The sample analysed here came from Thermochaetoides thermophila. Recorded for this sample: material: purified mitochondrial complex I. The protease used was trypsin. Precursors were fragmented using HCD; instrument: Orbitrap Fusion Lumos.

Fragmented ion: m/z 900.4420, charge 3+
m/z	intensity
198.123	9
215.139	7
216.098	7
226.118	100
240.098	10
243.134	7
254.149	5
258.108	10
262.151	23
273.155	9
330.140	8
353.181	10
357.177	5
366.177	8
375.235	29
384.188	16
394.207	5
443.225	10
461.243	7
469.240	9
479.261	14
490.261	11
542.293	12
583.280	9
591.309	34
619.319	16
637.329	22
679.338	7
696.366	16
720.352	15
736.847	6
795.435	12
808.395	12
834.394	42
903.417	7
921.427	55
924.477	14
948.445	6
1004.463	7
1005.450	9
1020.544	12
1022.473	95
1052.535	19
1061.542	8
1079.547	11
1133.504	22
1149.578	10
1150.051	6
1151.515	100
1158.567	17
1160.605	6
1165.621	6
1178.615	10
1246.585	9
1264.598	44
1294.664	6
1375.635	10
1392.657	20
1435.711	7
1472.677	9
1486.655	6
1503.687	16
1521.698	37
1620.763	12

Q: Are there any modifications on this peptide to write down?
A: The answer is no.

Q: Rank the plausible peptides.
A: GTPQPGVSQNLVEQLETSNETDISR - 99%

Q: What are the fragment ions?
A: int PQ-CO at 198.12, int LE-CO at 215.14, int SQ at 216.10, int PQ at 226.12, int EQ-H2O at 240.10, int LE at 243.13, int PGV at 254.15, int EQ at 258.11, y2 at 262.15, int SQN at 330.14, int VEQ at 357.18, b4-H2O at 366.18, y3 at 375.24, b4 at 384.19, int SQNL at 443.23, int PGVSQ at 469.24, int PQPGV at 479.26, y4 at 490.26, int PGVSQN at 583.28, y5 at 591.31, b7-H2O at 619.32, b7 at 637.33, y6 at 720.35, y7 at 834.39, y8-H2O at 903.42, y8 at 921.43, b10-H2O at 948.45, y9-H2O at 1004.46, y9-NH3 at 1005.45, y9 at 1022.47, b11-H2O at 1061.54, b11 at 1079.55, y10-H2O at 1133.50, y21-NH3^2 at 1150.05, y10 at 1151.52, y21^2 at 1158.57, b12-H2O at 1160.61, b12 at 1178.62, y11-H2O at 1246.59, y11 at 1264.60, y12-NH3 at 1375.64, y12 at 1392.66, b14 at 1435.71, y13-H2O at 1503.69, y13 at 1521.70, y14 at 1620.76